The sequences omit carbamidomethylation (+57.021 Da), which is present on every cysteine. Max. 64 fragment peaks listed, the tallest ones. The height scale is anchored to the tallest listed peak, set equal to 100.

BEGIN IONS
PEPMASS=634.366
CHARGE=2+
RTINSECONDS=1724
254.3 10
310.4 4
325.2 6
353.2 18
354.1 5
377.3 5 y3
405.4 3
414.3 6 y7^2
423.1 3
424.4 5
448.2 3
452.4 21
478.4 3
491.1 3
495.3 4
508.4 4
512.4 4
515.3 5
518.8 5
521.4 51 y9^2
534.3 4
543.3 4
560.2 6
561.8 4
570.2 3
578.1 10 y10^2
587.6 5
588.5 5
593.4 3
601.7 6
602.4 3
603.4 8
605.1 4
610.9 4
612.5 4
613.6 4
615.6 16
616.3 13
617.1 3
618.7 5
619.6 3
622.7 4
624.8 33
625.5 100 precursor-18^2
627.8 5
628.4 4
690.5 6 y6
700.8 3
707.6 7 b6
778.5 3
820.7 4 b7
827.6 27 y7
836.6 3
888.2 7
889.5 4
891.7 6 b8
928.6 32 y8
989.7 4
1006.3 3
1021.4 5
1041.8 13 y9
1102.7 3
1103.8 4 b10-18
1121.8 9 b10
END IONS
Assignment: LLLTHEIATEK (very strong, 99%)
Monoisotopic mass: 1266.7184 Da; Backbone bonds with an ion: 9 of 10; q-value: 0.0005

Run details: Enzymatic digestion was performed using trypsin. Acquired on LTQ Orbitrap. Fragment masses are of low resolution, good to about 0.5 m/z.